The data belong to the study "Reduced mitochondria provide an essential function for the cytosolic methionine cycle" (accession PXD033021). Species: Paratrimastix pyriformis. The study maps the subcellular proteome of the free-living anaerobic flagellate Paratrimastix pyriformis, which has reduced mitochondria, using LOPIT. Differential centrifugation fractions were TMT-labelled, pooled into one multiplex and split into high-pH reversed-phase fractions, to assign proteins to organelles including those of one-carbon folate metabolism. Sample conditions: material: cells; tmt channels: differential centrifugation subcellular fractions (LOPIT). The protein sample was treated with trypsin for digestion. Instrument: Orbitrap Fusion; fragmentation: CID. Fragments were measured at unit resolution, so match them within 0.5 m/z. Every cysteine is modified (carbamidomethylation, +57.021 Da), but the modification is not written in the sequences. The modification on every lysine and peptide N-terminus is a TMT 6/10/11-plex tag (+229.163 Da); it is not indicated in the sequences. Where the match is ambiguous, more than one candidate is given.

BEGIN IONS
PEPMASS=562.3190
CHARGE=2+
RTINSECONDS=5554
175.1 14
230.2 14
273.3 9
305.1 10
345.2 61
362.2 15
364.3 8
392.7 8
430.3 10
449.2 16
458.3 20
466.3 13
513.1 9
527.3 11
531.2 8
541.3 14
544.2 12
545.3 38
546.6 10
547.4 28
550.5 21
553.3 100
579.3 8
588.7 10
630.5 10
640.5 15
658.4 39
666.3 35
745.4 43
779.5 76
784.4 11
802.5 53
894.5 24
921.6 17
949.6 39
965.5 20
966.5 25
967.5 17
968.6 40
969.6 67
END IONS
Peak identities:
- 175.1: y1 +R
- 466.3: y4 +SGF
- 579.3: y5 +I
- 666.3: y6 +S
- 779.5: y7 +I
- 345.2: b1 +D
- 458.3: b2 +I
- 545.3: b3 +S
- 658.4: b4 +I
- 745.4: b5 +S
- 802.5: b6 +G
- 949.6: b7 +F
- 305.1: y2-NH3
- 362.2: y3-NH3
- 449.2: y4-NH3
- 527.3: b3-H2O
- 640.5: b4-H2O
- 784.4: b6-H2O
- 430.3: a2
- 630.5: a4
- 921.6: a7
- 553.3: p-H2O 2+
First choice: DISISGFR
Probability correct: 0.99
Calculated mass: 1122.6236 Da
Precursor mass error: -0.1 ppm
Explained intensity: 65%
Bonds covered: 7 of 7
Protein match: C2H2-type domain-containing protein (PAPYR_4384, A0ABQ8UMF1)
Precursor neutral mass: 1122.623 Da